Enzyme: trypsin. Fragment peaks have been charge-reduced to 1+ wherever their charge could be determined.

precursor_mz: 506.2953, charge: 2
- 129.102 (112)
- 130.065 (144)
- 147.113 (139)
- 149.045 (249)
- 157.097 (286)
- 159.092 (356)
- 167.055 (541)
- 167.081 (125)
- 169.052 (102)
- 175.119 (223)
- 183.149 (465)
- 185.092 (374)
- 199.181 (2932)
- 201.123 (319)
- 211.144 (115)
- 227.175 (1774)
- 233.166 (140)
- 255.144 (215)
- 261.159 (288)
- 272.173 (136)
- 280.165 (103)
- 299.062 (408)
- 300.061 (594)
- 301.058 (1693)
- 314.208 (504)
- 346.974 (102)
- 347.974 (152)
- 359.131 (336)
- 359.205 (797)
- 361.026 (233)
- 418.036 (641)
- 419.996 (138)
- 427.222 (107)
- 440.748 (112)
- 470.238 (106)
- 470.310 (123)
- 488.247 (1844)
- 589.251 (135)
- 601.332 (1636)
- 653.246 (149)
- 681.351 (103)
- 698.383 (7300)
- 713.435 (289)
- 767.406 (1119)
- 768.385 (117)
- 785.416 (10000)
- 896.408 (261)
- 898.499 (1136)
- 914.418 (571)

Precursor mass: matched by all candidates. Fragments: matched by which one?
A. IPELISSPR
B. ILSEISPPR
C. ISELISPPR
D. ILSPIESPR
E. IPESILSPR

The answer is ILSPIESPR, option D. Ion types: b and y; matched: 6 for A, 7 for B, 4 for C, 10 for D and 6 for E.

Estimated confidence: high, 99%
Fragment assignments: 157.10 int. SP-28, 167.08 int. SP-18, 175.12 y1, 183.15 int. PI-28, 185.09 int. SP, 199.18 a2, 201.12 int. LS, 211.14 int. PI, 227.18 b2, 255.14 y2-17, 272.17 y2, 314.21 b3, 359.21 y3, 427.22 int. SPIE, 440.75 y8-18^2, 470.24 y4-18, 488.25 y4, 601.33 y5, 681.35 y6-17, 698.38 y6, 767.41 y7-18, 768.39 y7-17, 785.42 y7, 898.50 y8